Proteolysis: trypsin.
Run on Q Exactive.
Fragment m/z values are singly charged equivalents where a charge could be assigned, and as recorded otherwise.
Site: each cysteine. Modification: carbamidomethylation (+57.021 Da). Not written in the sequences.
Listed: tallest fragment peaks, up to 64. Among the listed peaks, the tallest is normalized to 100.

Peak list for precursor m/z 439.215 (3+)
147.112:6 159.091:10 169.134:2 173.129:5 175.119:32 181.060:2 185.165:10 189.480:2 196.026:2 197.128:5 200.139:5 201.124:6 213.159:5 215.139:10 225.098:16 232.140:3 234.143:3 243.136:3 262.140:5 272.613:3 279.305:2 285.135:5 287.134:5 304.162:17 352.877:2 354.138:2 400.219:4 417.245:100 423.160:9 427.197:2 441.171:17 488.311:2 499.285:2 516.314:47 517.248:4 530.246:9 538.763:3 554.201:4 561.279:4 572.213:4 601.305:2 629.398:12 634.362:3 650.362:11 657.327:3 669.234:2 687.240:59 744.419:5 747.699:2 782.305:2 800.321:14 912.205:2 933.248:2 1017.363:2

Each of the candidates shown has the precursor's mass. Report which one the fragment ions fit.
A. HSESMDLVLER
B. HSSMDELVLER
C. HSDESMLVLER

A = HSESMDLVLER.

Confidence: near certain, 99%
Matched peaks: 175.12 (y(1)) | 185.17 (int LV-CO) | 213.16 (int LV) | 215.14 (int LE-CO) | 225.10 (b(2)) | 243.14 (int LE) | 287.13 (y(2)-NH3) | 304.16 (y(2)) | 354.14 (b(3)) | 400.22 (y(3)-NH3) | 417.25 (y(3)) | 423.16 (b(4)-H2O) | 441.17 (b(4)) | 499.29 (y(4)-NH3) | 516.31 (y(4)) | 554.20 (b(5)-H2O) | 572.21 (b(5)) | 629.40 (y(5)) | 669.23 (b(6)-H2O) | 687.24 (b(6)) | 744.42 (y(6)) | 782.31 (b(7)-H2O) | 800.32 (b(7))